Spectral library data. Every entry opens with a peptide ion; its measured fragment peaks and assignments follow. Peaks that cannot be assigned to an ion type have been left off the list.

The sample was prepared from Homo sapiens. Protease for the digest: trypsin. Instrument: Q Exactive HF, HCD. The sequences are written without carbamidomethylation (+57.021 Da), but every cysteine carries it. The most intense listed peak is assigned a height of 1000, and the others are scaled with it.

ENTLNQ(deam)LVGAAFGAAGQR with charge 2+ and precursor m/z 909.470
175.1197 = 264 = y(1); 197.1292 = 55 = int(TL-H2O); 215.1397 = 56 = int(TL); 226.0824 = 68 = b(2)-H2O; 228.1348 = 58 = int(LN); 244.0913 = 138 = b(2); 311.1734 = 59 = int(NTL-H2O); 327.1285 = 126 = b(3)-H2O; 329.1852 = 57 = int(NTL); 345.1410 = 102 = b(3)
357.1771 = 96 = int(LNQ(deam)); 360.2014 = 55 = y(3); 431.2344 = 70 = y(4); 440.2208 = 91 = b(4)-H2O; 458.2285 = 56 = b(4); 554.2678 = 60 = b(5)-H2O; 555.2501 = 57 = b(5)-NH3; 559.3008 = 137 = y(6); 683.3027 = 171 = b(6)-H2O; 684.2946 = 113 = b(6)-NH3
706.3683 = 191 = y(7); 777.4044 = 238 = y(8); 796.3851 = 54 = b(7)-H2O; 797.3749 = 88 = b(7)-NH3; 848.4386 = 155 = y(9); 905.4634 = 1000 = y(10); 1004.5298 = 535 = y(11); 1117.6125 = 272 = y(12); 1246.6699 = 156 = y(13); 1360.7015 = 233 = y(14)
Estimated confidence: 90%
Runners-up: ENTLN(deam)QLVGAAFGAAGQR (prob. 10%)

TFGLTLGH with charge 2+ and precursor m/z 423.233
74.0610 = 144 = a(1); 86.0973 = 755 = imm L/I; 110.0720 = 168 = imm H; 120.0815 = 332 = imm F; 143.1185 = 105 = int(GL-CO); 156.0775 = 394 = y(1); 171.1139 = 65 = int(GL); 195.0869 = 58 = y(2)-H2O; 213.0988 = 380 = y(2); 221.1296 = 1000 = a(2)
249.1226 = 98 = b(2); 306.1483 = 79 = b(3); 326.1809 = 110 = y(3); 414.7180 = 41 = parent-NH3²⁺; 427.2332 = 122 = y(4); 540.3119 = 41 = y(5); 579.3181 = 47 = y(6)-H2O; 597.3397 = 220 = y(6)
Estimated confidence: 99%